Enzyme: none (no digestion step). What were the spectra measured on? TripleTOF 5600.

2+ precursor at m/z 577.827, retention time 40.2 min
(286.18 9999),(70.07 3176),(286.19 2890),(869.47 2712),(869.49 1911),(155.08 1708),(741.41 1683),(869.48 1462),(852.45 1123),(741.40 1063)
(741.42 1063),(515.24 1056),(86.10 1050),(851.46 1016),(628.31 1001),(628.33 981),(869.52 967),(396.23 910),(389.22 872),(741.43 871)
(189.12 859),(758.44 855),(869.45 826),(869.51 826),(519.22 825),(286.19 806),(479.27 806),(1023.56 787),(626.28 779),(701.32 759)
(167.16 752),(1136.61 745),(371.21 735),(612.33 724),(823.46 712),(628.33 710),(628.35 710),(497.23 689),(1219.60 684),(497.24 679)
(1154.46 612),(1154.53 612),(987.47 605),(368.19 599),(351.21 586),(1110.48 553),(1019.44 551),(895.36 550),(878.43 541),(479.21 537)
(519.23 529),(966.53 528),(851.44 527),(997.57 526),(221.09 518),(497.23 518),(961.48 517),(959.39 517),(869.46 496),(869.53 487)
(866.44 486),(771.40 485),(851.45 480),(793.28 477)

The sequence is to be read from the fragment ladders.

Precursor at m/z 577.827 and 2+, hence neutral mass 1153.639 Da.

b series, N-terminal residue first, counted from a proton (1.007):
b? 515.24: +514.23 = an unassigned stretch
b? 628.33: +113.09 = L/I
b? 741.41: +113.08 = L/I
b? 869.47: +128.06 = Q
b? 966.53: +97.06 = P
b? 1023.56: +57.03 = G
Last b ion to MH+ minus water: 113.08 = L/I

The steps fix [gap 514.23]LLQPGL, where a mass stands for residues that they leave open. L stands for leucine or isoleucine, which have the same mass.

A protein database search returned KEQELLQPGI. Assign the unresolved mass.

The gap of 514.23 is KEQE, calculated 514.239.
The whole peptide comes to 1153.634 Da, against 1153.639 measured.

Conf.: 0.99
Annotation: 189.12: y2+; 286.18: y3+; 515.24: b4+; 628.33: b5+; 741.41: b6+; 371.21: b6++; 869.47: b7+; 966.53: b8+; 1023.56: b9+; 368.19: b3-H2O+; 497.23: b4-H2O+; 851.46: b7-H2O+; 852.45: b7-NH3+; 70.07: P immonium